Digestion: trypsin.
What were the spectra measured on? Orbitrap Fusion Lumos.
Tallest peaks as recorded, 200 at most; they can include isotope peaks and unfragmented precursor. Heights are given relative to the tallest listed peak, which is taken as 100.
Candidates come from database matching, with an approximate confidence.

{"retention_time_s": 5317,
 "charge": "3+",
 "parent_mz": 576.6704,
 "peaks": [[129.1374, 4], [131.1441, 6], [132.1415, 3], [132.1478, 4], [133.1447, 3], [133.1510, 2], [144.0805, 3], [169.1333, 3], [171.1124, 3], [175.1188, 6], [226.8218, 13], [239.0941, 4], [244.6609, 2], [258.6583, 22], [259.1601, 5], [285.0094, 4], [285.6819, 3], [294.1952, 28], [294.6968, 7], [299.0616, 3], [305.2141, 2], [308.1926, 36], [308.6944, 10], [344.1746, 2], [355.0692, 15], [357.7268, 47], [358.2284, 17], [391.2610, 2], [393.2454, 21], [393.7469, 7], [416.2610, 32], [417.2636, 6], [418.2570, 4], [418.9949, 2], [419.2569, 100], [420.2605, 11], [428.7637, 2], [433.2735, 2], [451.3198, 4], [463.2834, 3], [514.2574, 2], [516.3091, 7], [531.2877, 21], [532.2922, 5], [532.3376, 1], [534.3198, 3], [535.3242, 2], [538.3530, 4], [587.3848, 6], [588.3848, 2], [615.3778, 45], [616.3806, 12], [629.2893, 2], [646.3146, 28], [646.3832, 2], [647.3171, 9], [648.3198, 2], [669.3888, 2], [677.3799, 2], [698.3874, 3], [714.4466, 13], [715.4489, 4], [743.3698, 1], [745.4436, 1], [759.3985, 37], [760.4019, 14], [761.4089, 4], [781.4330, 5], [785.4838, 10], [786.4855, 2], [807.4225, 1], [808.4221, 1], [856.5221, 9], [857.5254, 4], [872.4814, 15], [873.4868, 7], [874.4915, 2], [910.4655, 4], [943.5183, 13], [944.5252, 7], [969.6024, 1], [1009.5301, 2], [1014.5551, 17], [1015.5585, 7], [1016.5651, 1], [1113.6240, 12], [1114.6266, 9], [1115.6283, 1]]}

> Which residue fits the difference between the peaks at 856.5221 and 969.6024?
The distance between the peaks is 113.0803, which fits the residue mass of leucine or isoleucine (L/I), 113.0841.

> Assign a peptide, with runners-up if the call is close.
(+304.21)-NPVVAALLDDGLAR
Confidence in the match: 99%

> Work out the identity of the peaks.
reporter ion (129.14), reporter ion (131.14), reporter ion (132.14), reporter ion (132.15), reporter ion (133.14), reporter ion (133.15), int. VA (171.11), y1 (175.12), whole tag (305.21), a1 (391.26), y4 (416.26), y4 13C (417.26), b1 (419.26), b1 13C (420.26), y5-NH3 (514.26), b2 (516.31), y5 (531.29), y5 13C (532.29), a3 (587.38), a3 13C (588.38), b3 (615.38), b3 13C (616.38), y6-NH3 (629.29), y6 (646.31), y6 13C (647.32), y6 13C2 (648.32), b4 (714.45), b4 13C (715.45), y7 (759.40), y7 13C (760.40), y7 13C2 (761.41), b5 (785.48), b5 13C (786.49), b6 (856.52), b6 13C (857.53), y8 (872.48), y8 13C (873.49), y8 13C2 (874.49), y9 (943.52), y9 13C (944.53), b7 (969.60), y10 (1014.56), y10 13C (1015.56), y10 13C2 (1016.57), y11 (1113.62), y11 13C (1114.63), y11 13C2 (1115.63)

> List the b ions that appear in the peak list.
b1, b2, b3, b4, b5, b6 and b7.